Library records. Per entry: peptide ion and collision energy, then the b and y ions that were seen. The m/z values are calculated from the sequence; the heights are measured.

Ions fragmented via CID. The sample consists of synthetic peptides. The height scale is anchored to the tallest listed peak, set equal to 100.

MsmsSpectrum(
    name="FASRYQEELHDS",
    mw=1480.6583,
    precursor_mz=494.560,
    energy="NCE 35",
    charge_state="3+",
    MZ=[219.113, 221.077, 313.158, 358.136, 377.188, 429.185, 441.709, 462.246, 471.220, 506.230, 588.768, 600.262, 625.309, 631.302, 632.284, 667.802, 688.815, 729.305, 753.368, 882.410],
    RelativeIntensity=[14, 2, 1, 7, 4, 2, 11, 3, 7, 2, 4, 6, 2, 6, 100, 51, 3, 8, 2, 2],
    assignment=["b(2)+", "y(2)+", "b(5)++", "y(3)+", "b(6)++", "y(7)++", "b(7)++", "b(4)+", "y(4)+", "b(8)++", "y(9)++", "y(5)+", "b(5)+", "b(10)++", "y(10)++", "y(11)++", "b(11)++", "y(6)+", "b(6)+", "b(7)+"]
)

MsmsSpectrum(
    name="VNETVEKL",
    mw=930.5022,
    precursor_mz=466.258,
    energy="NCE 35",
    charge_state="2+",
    MZ=[132.102, 214.119, 260.197, 343.161, 359.703, 389.239, 400.711, 416.724, 444.209, 488.308, 543.277, 589.356, 672.320, 718.398, 800.415, 832.441],
    RelativeIntensity=[2, 49, 32, 27, 2, 31, 38, 20, 22, 39, 20, 59, 30, 100, 40, 29],
    assignment=["y(1)+", "b(2)+", "y(2)+", "b(3)+", "y(6)++", "y(3)+", "b(7)++", "y(7)++", "b(4)+", "y(4)+", "b(5)+", "y(5)+", "b(6)+", "y(6)+", "b(7)+", "y(7)+"]
)

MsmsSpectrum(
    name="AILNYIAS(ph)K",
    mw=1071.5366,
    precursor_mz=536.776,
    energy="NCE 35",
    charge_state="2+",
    MZ=[185.128, 249.620, 298.213, 314.111, 385.148, 388.173, 412.255, 444.715, 498.232, 501.257, 575.319, 661.296, 688.403, 759.440, 775.339, 888.423, 926.438, 1001.507],
    RelativeIntensity=[33, 1, 16, 10, 11, 2, 13, 30, 19, 7, 12, 23, 8, 8, 42, 100, 2, 1],
    assignment=["b(2)+", "y(4)++", "b(3)+", "y(2)+", "y(3)+", "y(6)++", "b(4)+", "y(7)++", "y(4)+", "y(8)++", "b(5)+", "y(5)+", "b(6)+", "b(7)+", "y(6)+", "y(7)+", "b(8)+", "y(8)+"]
)